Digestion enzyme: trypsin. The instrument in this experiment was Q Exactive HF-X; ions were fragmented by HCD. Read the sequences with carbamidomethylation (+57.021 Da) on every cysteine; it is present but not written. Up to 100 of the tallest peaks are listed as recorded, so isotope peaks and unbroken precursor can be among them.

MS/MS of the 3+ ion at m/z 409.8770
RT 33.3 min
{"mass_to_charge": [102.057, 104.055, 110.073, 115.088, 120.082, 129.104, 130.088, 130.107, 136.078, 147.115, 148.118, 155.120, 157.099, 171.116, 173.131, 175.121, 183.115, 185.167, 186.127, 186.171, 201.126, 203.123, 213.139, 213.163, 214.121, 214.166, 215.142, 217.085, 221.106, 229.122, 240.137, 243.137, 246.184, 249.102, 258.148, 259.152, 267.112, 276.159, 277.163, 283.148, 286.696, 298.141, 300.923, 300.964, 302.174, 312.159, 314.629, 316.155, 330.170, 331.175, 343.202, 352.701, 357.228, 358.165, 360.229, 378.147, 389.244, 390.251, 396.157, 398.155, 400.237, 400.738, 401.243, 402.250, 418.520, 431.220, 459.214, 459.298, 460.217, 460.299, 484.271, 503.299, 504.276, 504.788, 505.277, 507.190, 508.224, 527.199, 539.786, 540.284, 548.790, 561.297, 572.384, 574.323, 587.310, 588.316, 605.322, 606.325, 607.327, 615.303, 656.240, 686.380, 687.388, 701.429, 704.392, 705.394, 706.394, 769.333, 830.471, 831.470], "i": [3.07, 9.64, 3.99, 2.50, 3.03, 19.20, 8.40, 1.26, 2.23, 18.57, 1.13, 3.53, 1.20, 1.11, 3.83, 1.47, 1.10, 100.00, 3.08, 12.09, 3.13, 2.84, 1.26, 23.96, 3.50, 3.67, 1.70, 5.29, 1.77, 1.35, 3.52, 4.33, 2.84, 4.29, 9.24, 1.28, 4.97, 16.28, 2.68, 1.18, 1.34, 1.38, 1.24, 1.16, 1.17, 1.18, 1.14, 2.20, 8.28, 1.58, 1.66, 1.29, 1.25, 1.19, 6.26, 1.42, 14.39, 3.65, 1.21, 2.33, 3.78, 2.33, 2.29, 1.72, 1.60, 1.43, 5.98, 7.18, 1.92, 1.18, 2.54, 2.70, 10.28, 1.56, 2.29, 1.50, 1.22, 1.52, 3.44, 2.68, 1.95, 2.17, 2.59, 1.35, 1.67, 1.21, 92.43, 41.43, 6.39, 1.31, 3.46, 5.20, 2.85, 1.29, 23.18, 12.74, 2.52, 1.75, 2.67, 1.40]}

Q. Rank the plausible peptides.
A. MEHEELVNVK
Confidence: almost certain
Other candidates: none in contention

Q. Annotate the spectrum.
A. 102.057 -> Imm-E | 104.055 -> Imm-M | 110.073 -> Imm-H | 129.104 -> y1-H2O | 130.088 -> y1-NH3 | 130.107 -> y1-H2O+i | 147.115 -> y1 | 148.118 -> y1+i | 246.184 -> y2 | 286.696 -> y5^2 | 343.202 -> y3-NH3 | 360.229 -> y3 | 398.155 -> b3 | 459.298 -> y4 | 460.299 -> y4+i | 484.271 -> y8^2 | 527.199 -> b4 | 539.786 -> y9-H2O^2 | 540.284 -> y9-H2O^2+i | 548.790 -> y9^2 | 572.384 -> y5 | 656.240 -> b5 | 701.429 -> y6 | 769.333 -> b6 | 830.471 -> y7 | 831.470 -> y7+i
Likely co-fragmented peptide: LVTDIEK [z=2] - 213.163 -> b2 | 276.159 -> y2 | 389.244 -> y3 | 504.276 -> y4 | 605.322 -> y5 | 704.392 -> y6